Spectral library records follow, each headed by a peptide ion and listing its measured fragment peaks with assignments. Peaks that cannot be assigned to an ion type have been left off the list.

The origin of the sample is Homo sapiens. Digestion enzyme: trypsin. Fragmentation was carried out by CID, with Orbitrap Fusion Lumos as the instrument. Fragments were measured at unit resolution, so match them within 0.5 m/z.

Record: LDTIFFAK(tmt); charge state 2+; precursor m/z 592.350
(312.18,9%) <b3-H2O>
(330.07,14%) <b3>
(376.24,100%) <y1>
(377.30,7%) <y1 iso1>
(415.23,6%) <a4>
(425.21,28%) <b4-H2O>
(443.17,21%) <b4>
(447.28,72%) <y2>
(448.33,9%) <y2 iso1>
(478.20,11%) <y6++>
(583.45,65%) <precursor-H2O++>
(719.40,23%) <b6-H2O>
(737.34,31%) <b6>
(738.37,7%) <b6 iso1>
(741.39,73%) <y4>
(742.33,14%) <y4 iso1>
(790.37,11%) <b7-H2O>
(808.37,21%) <b7>
(809.41,6%) <b7 iso1>
(854.44,9%) <y5>
Estimated probability: 0.98